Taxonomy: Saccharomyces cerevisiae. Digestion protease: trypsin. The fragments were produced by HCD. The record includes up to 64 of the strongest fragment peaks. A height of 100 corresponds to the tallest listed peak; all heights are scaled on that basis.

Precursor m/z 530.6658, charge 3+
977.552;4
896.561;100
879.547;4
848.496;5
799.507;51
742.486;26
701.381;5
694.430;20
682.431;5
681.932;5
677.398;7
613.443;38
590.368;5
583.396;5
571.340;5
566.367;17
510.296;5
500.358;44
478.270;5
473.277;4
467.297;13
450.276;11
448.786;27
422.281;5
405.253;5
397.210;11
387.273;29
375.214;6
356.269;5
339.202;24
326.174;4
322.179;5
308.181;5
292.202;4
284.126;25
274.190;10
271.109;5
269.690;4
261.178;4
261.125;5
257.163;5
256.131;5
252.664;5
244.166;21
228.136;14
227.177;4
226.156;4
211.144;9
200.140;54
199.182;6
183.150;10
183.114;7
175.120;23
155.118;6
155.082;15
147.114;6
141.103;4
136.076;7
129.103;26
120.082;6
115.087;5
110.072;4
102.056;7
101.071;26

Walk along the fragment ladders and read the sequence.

Neutral precursor mass: 1588.976 Da, from m/z 530.6658 at charge 3+.

We read the y series from the C-terminus, starting from water plus a proton (19.018):
y1 175.120: +156.102 = R
y2 274.190: +99.070 = V
y3 387.273: +113.083 = L/I
y4 500.358: +113.085 = L/I
y5 613.443: +113.085 = L/I
y6 742.486: +129.043 = E
y7 799.507: +57.021 = G
y8 896.561: +97.054 = P
Taking the last y ion from MH+ leaves 693.42 = a stretch that the mass alone does not identify

Reading from the N-terminal end, the b series starts at a proton (1.007):
b2 228.136: +227.129 = a gap that could be A + R, or L/I + N, or Q + V
b 566.367: +338.231 = a stretch that the mass alone does not identify
b 694.430: +128.063 = Q
b 848.496: +154.066 = a gap that could be G + P
b 977.552: +129.056 = E

What the steps support is [227.129][338.231]QPGELLLVR; they leave the rest open. L stands for leucine or isoleucine, which have the same mass.

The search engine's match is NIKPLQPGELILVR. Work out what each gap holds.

227.129 = NI (calculated 227.127)
338.231 = KPL (calculated 338.232)
The whole peptide comes to 1588.966 Da, against 1588.976 measured.

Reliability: 0.99
Fragment ions: 896.561 -> y8, 200.140 -> a2, 799.507 -> y7, 500.358 -> y4, 613.443 -> y5, 387.273 -> y3, 448.786 -> y8^2, 742.486 -> y6, 101.071 -> Q immonium, 284.126 -> internal PGE, 339.202 -> b3-NH3, 175.120 -> y1, 694.430 -> b6, 566.367 -> b5, 155.082 -> internal PG, 228.136 -> b2, 467.297 -> internal KPLQ, 397.210 -> internal PGEL, 274.190 -> y2, 183.150 -> internal PL-CO, 211.144 -> internal PL, 677.398 -> b6-NH3, 102.056 -> E immonium, 199.182 -> internal LI-CO, 682.431 -> y12^2 13C, 257.163 -> y2-NH3, 510.296 -> internal PGELI, 848.496 -> b8, 681.932 -> y12^2, 226.156 -> internal KP, 977.552 -> b9, 227.177 -> internal LI